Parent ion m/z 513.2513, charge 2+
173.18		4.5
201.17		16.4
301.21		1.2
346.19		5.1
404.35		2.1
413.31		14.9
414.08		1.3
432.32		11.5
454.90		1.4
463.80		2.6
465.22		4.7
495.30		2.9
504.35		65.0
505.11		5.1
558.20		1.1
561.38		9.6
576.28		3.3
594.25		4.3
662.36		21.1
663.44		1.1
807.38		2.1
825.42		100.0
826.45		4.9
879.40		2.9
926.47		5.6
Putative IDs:
* VTYTEPGMK 99%
Modifications: none | Molecular formula: C45H72N10O15S | Share of listed intensity explained: 95% | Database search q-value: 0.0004 | From protein: Elongation factor P (efp, Q8A1F7) | Residues: 134-142 | Residues whose order the peaks leave open: P6-M8
Assignments:
173.18		4.5 "a2"
201.17		16.4 "b2"
301.21		1.2 "?"
346.19		5.1 "b3-18"
404.35		2.1 "y7-18(2+)"
413.31		14.9 "y7(2+)"
414.08		1.3 "?"
432.32		11.5 "y4"
454.90		1.4 "?"
463.80		2.6 "y8(2+)"
465.22		4.7 "b4"
495.30		2.9 "?"
504.35		65.0 "precursor-18(2+)"
505.11		5.1 "?"
558.20		1.1 "?"
561.38		9.6 "y5"
576.28		3.3 "b5-18"
594.25		4.3 "b5"
662.36		21.1 "y6"
663.44		1.1 "?"
807.38		2.1 "y7-18"
825.42		100.0 "y7"
826.45		4.9 "y7 13C"
879.40		2.9 "b8"
926.47		5.6 "y8"

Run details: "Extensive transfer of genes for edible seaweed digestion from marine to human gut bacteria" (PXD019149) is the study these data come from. The sample was taken from Bacteroides thetaiotaomicron. Sample conditions: strain: 3731. Peptides were produced with trypsin as the protease. Spectra were recorded on LTQ Orbitrap Classic using CID fragmentation. Fragment m/z values are accurate only to about 0.5.